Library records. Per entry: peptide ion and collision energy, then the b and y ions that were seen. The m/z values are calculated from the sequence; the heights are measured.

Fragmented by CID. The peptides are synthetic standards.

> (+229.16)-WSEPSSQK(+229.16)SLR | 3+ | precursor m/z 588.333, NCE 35
175.119: 2% = y1
375.235: 1% = y3
416.250: 3% = b1
474.295: 2% = y6(2+)
503.282: 3% = b2
517.811: 2% = y7(2+)
566.338: 100% = y8(2+)
630.859: 1% = y9(2+)
632.324: 22% = b3
674.375: 9% = y10(2+)
694.882: 5% = b8(2+)
729.377: 3% = b4
732.493: 2% = y4
738.398: 7% = b9(2+)
794.940: 10% = b10(2+)
1131.668: 1% = y8

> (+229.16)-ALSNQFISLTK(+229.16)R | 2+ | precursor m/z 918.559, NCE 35
301.207: 26% = b1
414.291: 24% = b2
473.816: 2% = y6(2+)
501.323: 24% = b3
532.377: 14% = y2
611.379: 7% = y8(2+)
615.366: 24% = b4
633.424: 36% = y3
668.401: 10% = y9(2+)
711.917: 26% = y10(2+)
743.425: 60% = b5
746.509: 29% = y4
768.459: 45% = y11(2+)
831.503: 60% = b11(2+)
833.541: 100% = y5
890.493: 60% = b6
946.625: 31% = y6
1003.577: 62% = b7
1090.609: 24% = b8
1093.693: 50% = y7
1203.693: 10% = b9
1221.752: 26% = y8
1304.741: 17% = b10
1335.795: 33% = y9
1422.827: 76% = y10
1535.911: 64% = y11
1661.999: 62% = b11

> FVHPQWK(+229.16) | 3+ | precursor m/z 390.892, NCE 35
188.642: 1% = y1(2+)
247.144: 11% = b2
281.681: 10% = y2(2+)
305.161: 37% = b5(2+)
345.710: 8% = y3(2+)
376.276: 100% = y1
384.203: 75% = b3
394.237: 7% = y4(2+)
398.200: 13% = b6(2+)
462.766: 54% = y5(2+)
481.256: 5% = b4
512.300: 60% = y6(2+)
562.355: 69% = y2
609.314: 23% = b5
690.414: 3% = y3
787.466: 4% = y4

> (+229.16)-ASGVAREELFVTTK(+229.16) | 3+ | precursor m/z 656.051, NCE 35
301.207: 9% = b1
376.276: 30% = y1
386.237: 20% = b6(2+)
388.239: 5% = b2
445.261: 6% = b3
450.759: 16% = b7(2+)
469.300: 2% = y6(2+)
477.323: 39% = y2
515.280: 90% = b8(2+)
544.329: 23% = b4
571.822: 32% = b9(2+)
578.371: 100% = y3
598.342: 1% = y8(2+)
615.366: 22% = b5
645.356: 44% = b10(2+)
676.393: 8% = y9(2+)
677.440: 51% = y4
694.890: 56% = b11(2+)
711.911: 11% = y10(2+)
745.414: 30% = b12(2+)
761.446: 6% = y11(2+)
771.467: 1% = b6
789.956: 21% = y12(2+)
795.938: 18% = b13(2+)
824.508: 40% = y5
833.472: 70% = y13(2+)
900.510: 2% = b7
937.592: 36% = y6
1029.553: 4% = b8
1066.635: 7% = y7
1142.637: 5% = b9
1195.677: 8% = y8
1289.705: 8% = b10
1388.774: 8% = b11
1489.821: 2% = b12
1590.869: 1% = b13

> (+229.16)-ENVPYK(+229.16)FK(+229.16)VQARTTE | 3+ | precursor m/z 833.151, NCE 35
359.213: 19% = b1
473.256: 39% = b2
506.257: 7% = y4
572.324: 35% = b3
577.294: 9% = y5
581.343: 9% = y8(2+)
595.353: 16% = b6(2+)
654.877: 15% = y9(2+)
668.887: 6% = b7(2+)
669.377: 7% = b4
705.353: 13% = y6
804.421: 19% = y7
833.506: 9% = y10(2+)
847.516: 21% = b8(2+)
897.050: 12% = b9(2+)
915.038: 3% = y11(2+)
961.079: 13% = b10(2+)
963.564: 100% = y12(2+)
996.598: 18% = b11(2+)
1013.099: 24% = y13(2+)
1070.120: 35% = y14(2+)
1074.648: 6% = b12(2+)
1161.679: 61% = y8
1175.696: 3% = b14(2+)
1189.698: 4% = b6
1308.747: 11% = y9
1336.767: 2% = b7
1926.121: 2% = y12

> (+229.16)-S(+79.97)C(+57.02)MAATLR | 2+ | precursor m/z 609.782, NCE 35
175.119: 26% = y1
230.648: 81% = y4(2+)
266.166: 1% = y5(2+)
288.203: 45% = y2
331.686: 9% = y6(2+)
389.251: 51% = y3
397.169: 77% = b1
460.288: 91% = y4
531.325: 95% = y5
557.199: 31% = b2
662.365: 45% = y6
688.240: 49% = b3
759.277: 73% = b4
822.396: 100% = y7
830.314: 64% = b5
931.362: 15% = b6
1044.446: 32% = b7

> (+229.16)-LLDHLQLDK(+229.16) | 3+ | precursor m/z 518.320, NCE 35
246.155: 1% = y2(2+)
343.254: 2% = b1
354.716: 58% = b4(2+)
366.726: 3% = y4(2+)
376.276: 32% = y1
411.258: 23% = b5(2+)
423.268: 8% = y5(2+)
456.338: 2% = b2
475.287: 100% = b6(2+)
491.303: 52% = y2
531.829: 14% = b7(2+)
549.311: 1% = y7(2+)
571.365: 34% = b3
589.343: 17% = b8(2+)
604.387: 67% = y3
605.853: 4% = y8(2+)
708.424: 47% = b4
732.445: 39% = y4
821.508: 14% = b5
845.529: 3% = y5

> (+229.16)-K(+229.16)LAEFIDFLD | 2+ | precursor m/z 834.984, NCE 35
524.334: 10% = b5(2+)
580.876: 10% = b6(2+)
587.428: 2% = b1
622.308: 3% = y5
638.389: 100% = b7(2+)
700.512: 4% = b2
711.924: 69% = b8(2+)
768.466: 34% = b9(2+)
769.377: 10% = y6
771.549: 4% = b3
900.592: 4% = b4
1047.660: 6% = b5
1160.744: 2% = b6
1275.771: 2% = b7

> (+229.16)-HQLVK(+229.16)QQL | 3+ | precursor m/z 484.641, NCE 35
248.147: 18% = b2(2+)
260.160: 7% = y2
304.690: 46% = b3(2+)
354.224: 39% = b4(2+)
367.229: 14% = b1
388.219: 7% = y3
422.776: 7% = y5(2+)
495.288: 7% = b2
532.853: 100% = b5(2+)
543.348: 7% = y7(2+)
596.882: 86% = b6(2+)
608.372: 11% = b3
660.911: 7% = b7(2+)
745.477: 21% = y4
844.545: 7% = y5

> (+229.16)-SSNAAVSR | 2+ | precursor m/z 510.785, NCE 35
175.119: 37% = y1
216.632: 2% = y4(2+)
262.151: 10% = y2
309.172: 2% = y6(2+)
317.202: 12% = b1
352.688: 2% = y7(2+)
361.219: 6% = y3
404.234: 8% = b2
432.257: 17% = y4
503.294: 12% = y5
518.277: 14% = b3
589.314: 27% = b4
617.337: 12% = y6
660.351: 76% = b5
704.369: 19% = y7
759.420: 100% = b6
846.452: 49% = b7